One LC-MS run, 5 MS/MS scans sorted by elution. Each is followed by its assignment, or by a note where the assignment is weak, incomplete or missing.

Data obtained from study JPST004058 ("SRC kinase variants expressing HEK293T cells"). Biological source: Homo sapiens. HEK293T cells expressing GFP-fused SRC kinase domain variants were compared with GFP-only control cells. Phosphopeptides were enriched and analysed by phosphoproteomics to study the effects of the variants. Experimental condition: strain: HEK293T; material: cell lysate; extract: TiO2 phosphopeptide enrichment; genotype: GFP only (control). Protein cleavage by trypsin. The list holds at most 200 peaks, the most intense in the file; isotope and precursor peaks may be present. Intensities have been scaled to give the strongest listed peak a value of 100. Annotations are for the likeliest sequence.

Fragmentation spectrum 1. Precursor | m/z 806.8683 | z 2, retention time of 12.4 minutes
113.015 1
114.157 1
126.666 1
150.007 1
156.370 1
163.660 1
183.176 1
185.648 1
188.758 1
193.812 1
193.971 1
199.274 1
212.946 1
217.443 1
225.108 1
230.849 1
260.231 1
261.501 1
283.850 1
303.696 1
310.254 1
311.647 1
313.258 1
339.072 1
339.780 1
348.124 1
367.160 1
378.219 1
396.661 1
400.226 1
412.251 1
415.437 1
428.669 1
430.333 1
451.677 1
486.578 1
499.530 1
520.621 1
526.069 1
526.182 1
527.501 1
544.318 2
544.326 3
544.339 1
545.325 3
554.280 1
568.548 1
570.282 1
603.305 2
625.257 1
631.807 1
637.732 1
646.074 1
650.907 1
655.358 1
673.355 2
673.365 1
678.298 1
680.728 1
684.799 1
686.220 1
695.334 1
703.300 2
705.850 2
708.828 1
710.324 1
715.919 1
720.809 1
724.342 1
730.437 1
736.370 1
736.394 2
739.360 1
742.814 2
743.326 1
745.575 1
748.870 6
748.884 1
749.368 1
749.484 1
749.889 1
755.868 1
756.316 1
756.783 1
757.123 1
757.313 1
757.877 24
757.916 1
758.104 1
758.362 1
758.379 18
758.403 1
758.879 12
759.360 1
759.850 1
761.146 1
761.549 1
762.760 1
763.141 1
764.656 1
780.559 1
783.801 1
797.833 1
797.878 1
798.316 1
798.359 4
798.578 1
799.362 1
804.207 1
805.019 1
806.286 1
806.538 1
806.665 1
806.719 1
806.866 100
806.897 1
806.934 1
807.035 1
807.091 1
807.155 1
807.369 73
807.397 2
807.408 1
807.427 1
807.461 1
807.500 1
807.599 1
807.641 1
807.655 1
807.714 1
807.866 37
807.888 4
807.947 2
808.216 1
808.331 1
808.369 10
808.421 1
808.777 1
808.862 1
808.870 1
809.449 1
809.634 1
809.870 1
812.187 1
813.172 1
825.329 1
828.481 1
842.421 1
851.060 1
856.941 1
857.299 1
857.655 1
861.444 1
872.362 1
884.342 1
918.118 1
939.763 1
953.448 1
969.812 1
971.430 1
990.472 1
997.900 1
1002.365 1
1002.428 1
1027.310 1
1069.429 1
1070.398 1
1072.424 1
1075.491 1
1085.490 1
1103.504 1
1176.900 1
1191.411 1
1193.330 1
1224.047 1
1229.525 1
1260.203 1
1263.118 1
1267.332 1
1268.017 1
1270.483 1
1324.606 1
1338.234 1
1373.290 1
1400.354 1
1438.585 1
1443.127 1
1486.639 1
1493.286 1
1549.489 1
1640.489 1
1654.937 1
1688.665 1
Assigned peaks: 806.866 -> precursor++ | 757.877 -> precursor-H3PO4++ | 798.359 -> precursor-NH3++ | 742.814 -> y13++ | 544.318 -> y5 | 625.257 -> b5 | 673.365 -> y6 | 1270.483 -> y11 | 1103.504 -> y10 | 971.430 -> b9-H3PO4 | 412.251 -> b4-H3PO4 | 655.358 -> y6-H2O | 1438.585 -> b13 | 1069.429 -> b9 | 1085.490 -> y10-H2O
Proposed peptide: KLTS[+79.9663]DEEGEPSGKR, 0.95
Mods: phosphorylation on S4
Calculated monoisotopic mass: 1611.7141 Da
Intensity explained: 35%
From protein: RNA polymerase-associated protein LEO1 (LEO1, Q8WVC0)
Order not fixed by the main ion series: L2-T3, E6-G8, P10-K13

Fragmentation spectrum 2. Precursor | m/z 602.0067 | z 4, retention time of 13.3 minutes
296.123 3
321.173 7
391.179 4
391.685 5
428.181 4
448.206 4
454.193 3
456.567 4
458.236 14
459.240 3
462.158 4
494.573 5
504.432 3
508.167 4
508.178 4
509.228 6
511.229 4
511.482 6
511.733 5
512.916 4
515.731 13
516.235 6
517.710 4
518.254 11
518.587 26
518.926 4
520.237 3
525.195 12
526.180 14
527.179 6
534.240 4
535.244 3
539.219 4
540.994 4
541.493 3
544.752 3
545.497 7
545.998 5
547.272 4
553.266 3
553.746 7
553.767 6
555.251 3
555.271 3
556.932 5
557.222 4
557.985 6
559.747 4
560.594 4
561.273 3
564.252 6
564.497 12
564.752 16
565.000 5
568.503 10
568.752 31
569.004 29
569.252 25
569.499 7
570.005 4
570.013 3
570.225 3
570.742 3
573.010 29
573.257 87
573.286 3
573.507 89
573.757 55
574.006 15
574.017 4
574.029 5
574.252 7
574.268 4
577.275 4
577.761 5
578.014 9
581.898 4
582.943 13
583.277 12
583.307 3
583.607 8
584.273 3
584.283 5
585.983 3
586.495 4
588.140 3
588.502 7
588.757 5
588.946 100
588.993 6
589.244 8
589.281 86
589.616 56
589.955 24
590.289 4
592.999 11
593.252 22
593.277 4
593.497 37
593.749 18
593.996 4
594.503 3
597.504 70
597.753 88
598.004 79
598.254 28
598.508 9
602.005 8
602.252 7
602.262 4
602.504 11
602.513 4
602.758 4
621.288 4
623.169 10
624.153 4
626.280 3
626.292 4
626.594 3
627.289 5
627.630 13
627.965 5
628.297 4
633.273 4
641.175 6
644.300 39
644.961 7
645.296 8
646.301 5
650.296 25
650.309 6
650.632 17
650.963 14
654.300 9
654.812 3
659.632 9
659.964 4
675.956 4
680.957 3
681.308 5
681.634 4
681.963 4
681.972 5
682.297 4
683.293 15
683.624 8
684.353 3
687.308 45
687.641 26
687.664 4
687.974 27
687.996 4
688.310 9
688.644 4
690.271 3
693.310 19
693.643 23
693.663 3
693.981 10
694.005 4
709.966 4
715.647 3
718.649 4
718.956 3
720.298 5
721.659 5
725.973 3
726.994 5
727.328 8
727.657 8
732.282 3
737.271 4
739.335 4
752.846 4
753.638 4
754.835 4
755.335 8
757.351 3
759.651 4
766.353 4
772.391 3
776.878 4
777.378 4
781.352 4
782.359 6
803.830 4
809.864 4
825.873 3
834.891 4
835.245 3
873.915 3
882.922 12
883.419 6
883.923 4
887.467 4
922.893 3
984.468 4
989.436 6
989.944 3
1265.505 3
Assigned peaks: 588.946 -> y16+++ | 597.753 -> precursor-NH3++++ | 573.257 -> y5 | 589.281 -> y16+++ isotope | 598.004 -> precursor-NH3++++ isotope | 597.504 -> precursor-H2O++++ | 589.616 -> y16+++ 2nd isotope | 644.300 -> y6 | 598.254 -> precursor-NH3++++ 2nd isotope | 589.955 -> y16+++ 3rd isotope | 458.236 -> y4 | 882.922 -> y16++ | 518.254 -> y14+++ | 602.504 -> precursor++++ 2nd isotope | 623.169 -> b5-H2O | 598.508 -> precursor-NH3++++ 3rd isotope | 602.005 -> precursor++++ | 602.252 -> precursor++++ isotope | 321.173 -> y3 | 641.175 -> b5 | 883.419 -> y16++ isotope | 627.289 -> y17+++ | 494.573 -> y13+++ | 777.378 -> y14++ isotope | 781.352 -> y7 | 776.878 -> y14++ | 448.206 -> y8++ | 803.830 -> b14-H2O++ | 391.179 -> y7++ | 759.651 -> y20+++ | 626.292 -> y6-H2O | 602.758 -> precursor++++ 3rd isotope | 428.181 -> b4-H3PO4 | 883.923 -> y16++ 2nd isotope | 753.638 -> b20+++ | 624.153 -> b5-NH3 | 555.251 -> y5-H2O | 873.915 -> y16-H2O++ | 690.271 -> b12-H2O++ | 459.240 -> y4 isotope | 835.245 -> b7-H2O | 555.271 -> y10++ | 825.873 -> y15-NH3++
Proposed peptide: QT[+79.9663]ESDPDADRTTLNHADHSSK, 0.60; alternatively QTES[+79.9663]DPDADRTTLNHADHSSK, 0.35
Localization is not certain.
From protein: EH domain-binding protein 1 (EHBP1, Q8NDI1)

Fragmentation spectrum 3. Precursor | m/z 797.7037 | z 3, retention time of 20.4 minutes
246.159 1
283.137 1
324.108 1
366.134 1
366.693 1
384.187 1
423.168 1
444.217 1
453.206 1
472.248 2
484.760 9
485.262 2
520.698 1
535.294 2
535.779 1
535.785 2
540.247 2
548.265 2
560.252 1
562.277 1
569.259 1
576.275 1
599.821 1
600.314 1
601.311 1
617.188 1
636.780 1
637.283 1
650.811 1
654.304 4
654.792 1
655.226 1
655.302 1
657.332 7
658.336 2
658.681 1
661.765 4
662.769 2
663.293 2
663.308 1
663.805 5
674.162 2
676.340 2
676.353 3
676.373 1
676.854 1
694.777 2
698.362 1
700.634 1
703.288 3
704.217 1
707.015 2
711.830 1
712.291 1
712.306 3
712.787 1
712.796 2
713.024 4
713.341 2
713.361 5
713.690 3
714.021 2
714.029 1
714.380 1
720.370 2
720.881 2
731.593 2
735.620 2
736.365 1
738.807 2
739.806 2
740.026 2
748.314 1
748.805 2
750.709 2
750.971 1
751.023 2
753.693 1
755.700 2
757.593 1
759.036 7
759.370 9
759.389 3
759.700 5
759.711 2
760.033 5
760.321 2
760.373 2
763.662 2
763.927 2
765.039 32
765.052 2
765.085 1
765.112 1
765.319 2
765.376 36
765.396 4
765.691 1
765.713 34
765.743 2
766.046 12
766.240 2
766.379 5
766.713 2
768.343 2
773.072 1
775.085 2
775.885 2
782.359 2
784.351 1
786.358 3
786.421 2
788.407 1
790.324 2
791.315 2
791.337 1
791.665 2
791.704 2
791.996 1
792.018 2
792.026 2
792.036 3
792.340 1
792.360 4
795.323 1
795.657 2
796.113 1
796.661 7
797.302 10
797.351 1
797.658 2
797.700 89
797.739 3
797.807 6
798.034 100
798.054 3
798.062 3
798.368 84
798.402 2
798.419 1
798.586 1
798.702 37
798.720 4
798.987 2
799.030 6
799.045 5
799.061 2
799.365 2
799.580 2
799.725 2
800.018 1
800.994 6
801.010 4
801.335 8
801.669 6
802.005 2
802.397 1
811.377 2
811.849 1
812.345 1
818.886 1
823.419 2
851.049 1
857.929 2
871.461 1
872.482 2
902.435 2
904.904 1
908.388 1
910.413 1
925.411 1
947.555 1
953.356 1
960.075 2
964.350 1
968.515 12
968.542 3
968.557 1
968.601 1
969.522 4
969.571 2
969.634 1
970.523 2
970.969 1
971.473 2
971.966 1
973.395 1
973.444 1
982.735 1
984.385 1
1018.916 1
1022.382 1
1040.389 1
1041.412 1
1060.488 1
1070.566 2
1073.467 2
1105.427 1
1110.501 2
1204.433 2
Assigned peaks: 798.034 -> precursor+++ isotope | 797.700 -> precursor+++ | 798.368 -> precursor+++ 2nd isotope | 765.039 -> precursor-H3PO4+++ | 968.515 -> y9 | 484.760 -> y9++ | 657.332 -> y6 | 713.361 -> y20+++ isotope | 792.360 -> precursor-NH3+++ isotope | 713.024 -> y20+++ | 661.765 -> b12++ | 676.353 -> y13++ | 703.288 -> b13-H2O++ | 713.690 -> y20+++ 2nd isotope | 792.026 -> precursor-NH3+++ | 472.248 -> y4 | 485.262 -> y9++ isotope | 1073.467 -> b20++ | 971.473 -> y18++ isotope | 712.796 -> b13++ isotope | 714.021 -> y20+++ 3rd isotope | 791.704 -> precursor-H2O+++ | 658.336 -> y6 isotope | 663.308 -> b13-H3PO4++ | 818.886 -> b16-H3PO4++ | 520.698 -> b9++ | 788.407 -> y15++ | 871.461 -> y8 | 283.137 -> internal PGQ | 676.854 -> y13++ isotope | 714.029 -> y20+++ 3rd isotope | 712.787 -> b13++ isotope | 1022.382 -> b9-H2O | 246.159 -> y2 | 384.187 -> internal PGQT | 711.830 -> b14-H3PO4++ | 953.356 -> b8 | 600.314 -> y5 | 970.969 -> y18++ | 1040.389 -> b9 | 712.291 -> b13++
Proposed peptide: SS[+79.9663]PVNNHHSPGQTPTLGQPEAR, 0.40; alternatively SSPVNNHHS[+79.9663]PGQTPTLGQPEAR, 0.35; alternatively S[+79.9663]SPVNNHHSPGQTPTLGQPEAR, 0.15
Localization is not certain.

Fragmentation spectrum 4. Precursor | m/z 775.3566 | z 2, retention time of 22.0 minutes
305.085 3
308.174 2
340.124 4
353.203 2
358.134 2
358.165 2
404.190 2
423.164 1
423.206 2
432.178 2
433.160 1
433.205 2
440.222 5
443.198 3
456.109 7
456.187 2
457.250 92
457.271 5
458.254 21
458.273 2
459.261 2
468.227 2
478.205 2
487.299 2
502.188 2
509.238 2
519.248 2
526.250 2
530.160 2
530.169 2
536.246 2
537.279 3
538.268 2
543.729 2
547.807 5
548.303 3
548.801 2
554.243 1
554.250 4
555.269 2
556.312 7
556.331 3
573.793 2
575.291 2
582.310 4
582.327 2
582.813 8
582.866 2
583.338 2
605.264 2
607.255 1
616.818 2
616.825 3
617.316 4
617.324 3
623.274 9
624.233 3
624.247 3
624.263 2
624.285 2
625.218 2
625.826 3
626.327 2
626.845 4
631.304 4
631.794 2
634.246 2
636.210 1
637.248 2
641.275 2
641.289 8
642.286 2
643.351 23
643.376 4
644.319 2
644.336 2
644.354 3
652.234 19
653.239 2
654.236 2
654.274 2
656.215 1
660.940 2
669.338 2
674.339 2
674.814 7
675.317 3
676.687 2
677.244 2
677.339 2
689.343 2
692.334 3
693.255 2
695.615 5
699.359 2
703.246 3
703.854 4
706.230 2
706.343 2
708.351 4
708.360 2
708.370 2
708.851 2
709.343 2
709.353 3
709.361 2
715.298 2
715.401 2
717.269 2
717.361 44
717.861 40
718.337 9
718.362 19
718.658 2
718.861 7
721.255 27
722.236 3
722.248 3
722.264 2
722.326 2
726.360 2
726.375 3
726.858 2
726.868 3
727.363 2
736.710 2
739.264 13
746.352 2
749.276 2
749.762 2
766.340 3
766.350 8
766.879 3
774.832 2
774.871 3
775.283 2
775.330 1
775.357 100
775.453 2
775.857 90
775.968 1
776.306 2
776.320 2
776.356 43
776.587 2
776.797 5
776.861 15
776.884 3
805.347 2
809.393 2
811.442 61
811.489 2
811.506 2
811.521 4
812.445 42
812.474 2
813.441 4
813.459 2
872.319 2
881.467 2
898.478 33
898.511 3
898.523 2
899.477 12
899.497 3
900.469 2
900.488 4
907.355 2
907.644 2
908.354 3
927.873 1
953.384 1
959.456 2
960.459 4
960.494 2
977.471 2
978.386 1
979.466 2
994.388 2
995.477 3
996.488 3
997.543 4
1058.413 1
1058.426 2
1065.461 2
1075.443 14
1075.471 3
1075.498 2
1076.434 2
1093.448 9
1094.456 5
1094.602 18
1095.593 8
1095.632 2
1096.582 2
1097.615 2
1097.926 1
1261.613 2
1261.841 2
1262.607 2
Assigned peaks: 775.357 -> precursor++ | 457.250 -> y4 | 775.857 -> precursor++ isotope | 811.442 -> y8 | 898.478 -> y9 | 721.255 -> b7-H2O | 643.351 -> y6 | 458.254 -> y4 isotope | 652.234 -> b6 | 1094.602 -> y11 | 1075.443 -> b11-H2O | 739.264 -> b7 | 899.477 -> y9 isotope | 718.337 -> y14++ | 1093.448 -> b11 | 641.289 -> b7-H3PO4 | 766.350 -> precursor-H2O++ | 674.814 -> y13++ | 456.109 -> b4 | 556.312 -> y5 | 547.807 -> y11++ | 440.222 -> y4-NH3 | 1094.456 -> b11 isotope | 997.543 -> y10 | 900.488 -> y9 2nd isotope | 554.250 -> b6-H3PO4 | 582.310 -> y12-H3PO4++ | 631.304 -> y12++ | 625.826 -> y13-H3PO4++ | 675.317 -> y13++ isotope | 726.375 -> precursor-H3PO4++ | 996.488 -> b11-H3PO4 isotope | 722.236 -> b7-NH3 | 995.477 -> b11-H3PO4 | 994.388 -> b10 | 358.134 -> b4-H3PO4 | 459.261 -> y4 2nd isotope | 669.338 -> y14-H3PO4++ | 907.355 -> b9 | 626.327 -> y13-H3PO4++ isotope | 722.264 -> b7-H2O isotope | 1262.607 -> y12 isotope | 809.393 -> b9-H3PO4 | 653.239 -> b6 isotope | 1261.613 -> y12 | 1065.461 -> a11
Proposed peptide: NSSS[+79.9663]PVSPASVPGQR, 0.98
Mods: phosphorylation on S4
Calculated monoisotopic mass: 1548.6934 Da
Intensity explained: 54%
From protein: Probable E3 ubiquitin-protein ligase IRF2BPL (IRF2BPL, Q9H1B7)
Order not fixed by the main ion series: P8-A9, P12-R15

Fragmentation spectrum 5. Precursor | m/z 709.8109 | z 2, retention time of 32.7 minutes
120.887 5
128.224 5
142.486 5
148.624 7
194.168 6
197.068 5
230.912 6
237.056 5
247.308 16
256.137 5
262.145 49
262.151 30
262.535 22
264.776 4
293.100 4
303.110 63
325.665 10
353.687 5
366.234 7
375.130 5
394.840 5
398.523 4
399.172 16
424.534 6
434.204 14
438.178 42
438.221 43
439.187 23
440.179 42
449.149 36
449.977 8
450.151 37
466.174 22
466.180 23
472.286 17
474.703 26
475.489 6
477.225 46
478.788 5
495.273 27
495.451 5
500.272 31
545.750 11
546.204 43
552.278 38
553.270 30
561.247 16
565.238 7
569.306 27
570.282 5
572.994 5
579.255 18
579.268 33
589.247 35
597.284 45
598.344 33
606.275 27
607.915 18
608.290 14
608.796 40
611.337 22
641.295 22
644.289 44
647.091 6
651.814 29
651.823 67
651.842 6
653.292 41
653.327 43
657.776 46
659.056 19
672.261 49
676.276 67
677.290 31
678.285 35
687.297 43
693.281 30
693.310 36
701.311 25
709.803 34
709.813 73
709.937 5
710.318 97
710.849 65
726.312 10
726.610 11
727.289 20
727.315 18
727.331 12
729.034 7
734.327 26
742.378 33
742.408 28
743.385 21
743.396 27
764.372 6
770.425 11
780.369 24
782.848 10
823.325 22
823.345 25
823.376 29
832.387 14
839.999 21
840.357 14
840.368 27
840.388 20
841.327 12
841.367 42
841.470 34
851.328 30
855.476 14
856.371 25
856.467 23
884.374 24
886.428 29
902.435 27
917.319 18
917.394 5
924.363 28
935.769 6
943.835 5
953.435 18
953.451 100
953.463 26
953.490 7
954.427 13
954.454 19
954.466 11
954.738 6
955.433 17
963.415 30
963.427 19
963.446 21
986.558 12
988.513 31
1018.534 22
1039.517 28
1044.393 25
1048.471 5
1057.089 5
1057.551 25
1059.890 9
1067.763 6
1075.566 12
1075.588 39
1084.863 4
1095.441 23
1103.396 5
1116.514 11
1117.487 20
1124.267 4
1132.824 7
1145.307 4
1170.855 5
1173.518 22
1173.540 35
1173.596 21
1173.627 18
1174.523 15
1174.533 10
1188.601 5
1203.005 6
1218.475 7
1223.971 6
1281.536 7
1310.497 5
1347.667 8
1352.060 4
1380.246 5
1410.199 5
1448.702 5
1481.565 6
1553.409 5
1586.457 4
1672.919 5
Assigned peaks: 953.451 -> y8 | 710.318 -> precursor++ isotope | 709.813 -> precursor++ | 676.276 -> b6-NH3 | 303.110 -> b3 | 477.225 -> y8++ | 438.178 -> a4 | 449.149 -> b4-NH3 | 693.310 -> b6 | 1173.540 -> y10 | 742.378 -> y7-H3PO4 | 262.151 -> y2 | 1044.393 -> b9 | 1018.534 -> y9-H3PO4 | 823.325 -> y7-NH3 | 466.174 -> b4 | 743.385 -> y7-H3PO4 isotope | 579.255 -> b5 | 472.286 -> y4 | 561.247 -> b5-H2O | 840.357 -> y7 | 855.476 -> y8-H3PO4 | 1075.566 -> y10-H3PO4 | 1116.514 -> y9 | 726.312 -> y6
Proposed peptide: NMGYLNSS[+79.9663]PLSR, 0.85; alternatively NMGYLNS[+79.9663]SPLSR, 0.15
Localization is not certain.
Mods: phosphorylation on S8
Calculated monoisotopic mass: 1417.6061 Da
Intensity explained: 24%
From protein: Cilia- and flagella-associated protein 97 (CFAP97, Q9P2B7)
Order not fixed by the main ion series: N1-M2, S7-S8, S11-R12